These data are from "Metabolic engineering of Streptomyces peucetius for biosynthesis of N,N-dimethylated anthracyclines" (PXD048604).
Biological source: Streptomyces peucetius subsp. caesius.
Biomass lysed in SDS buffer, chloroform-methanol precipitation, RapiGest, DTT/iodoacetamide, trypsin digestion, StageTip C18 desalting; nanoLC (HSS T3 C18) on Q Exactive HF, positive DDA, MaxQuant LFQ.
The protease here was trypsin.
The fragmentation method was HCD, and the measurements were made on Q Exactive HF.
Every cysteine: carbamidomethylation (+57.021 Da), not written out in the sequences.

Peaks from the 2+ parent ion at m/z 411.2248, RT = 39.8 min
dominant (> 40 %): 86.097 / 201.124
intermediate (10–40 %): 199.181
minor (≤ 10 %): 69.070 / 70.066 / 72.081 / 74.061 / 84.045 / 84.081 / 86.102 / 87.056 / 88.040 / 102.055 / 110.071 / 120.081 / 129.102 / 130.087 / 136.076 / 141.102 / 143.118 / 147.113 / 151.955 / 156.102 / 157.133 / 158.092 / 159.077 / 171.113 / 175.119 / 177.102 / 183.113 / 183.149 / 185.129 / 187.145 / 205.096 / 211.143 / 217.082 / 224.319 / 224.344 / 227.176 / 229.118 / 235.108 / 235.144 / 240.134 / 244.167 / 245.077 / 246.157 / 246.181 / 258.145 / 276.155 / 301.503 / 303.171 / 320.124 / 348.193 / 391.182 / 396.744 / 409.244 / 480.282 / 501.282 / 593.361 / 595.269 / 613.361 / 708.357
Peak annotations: {"y(1) +K": 147.113, "y(2) +E": 276.155, "y(3) +D": 391.182, "y(5) +GF": 595.269, "y(6) +L": 708.357, "b(2) +IL": 227.176, "y(1)-H2O": 129.102, "y(1)-NH3": 130.087, "y(2)-H2O": 258.145, "a(2)": 199.181, "int LG-CO": 143.118, "int LG": 171.113, "int GF-CO": 177.102, "int GF": 205.096, "int DE-CO": 217.082, "int DE": 245.077, "int GFD": 320.124, "Imm-E-H2O": 84.045, "Imm-K-NH3": 84.081, "Imm-L/I": 86.097, "Imm-D": 88.040, "Imm-E": 102.055, "Imm-F": 120.081}
Interpretation: ILGFDEK
Confidence: 95%
PTMs: none; Molecular formula: C38H60N8O12; Calculated monoisotopic mass: 820.4331 Da; Error: +2.4 ppm; Backbone bonds with an ion: 5 of 6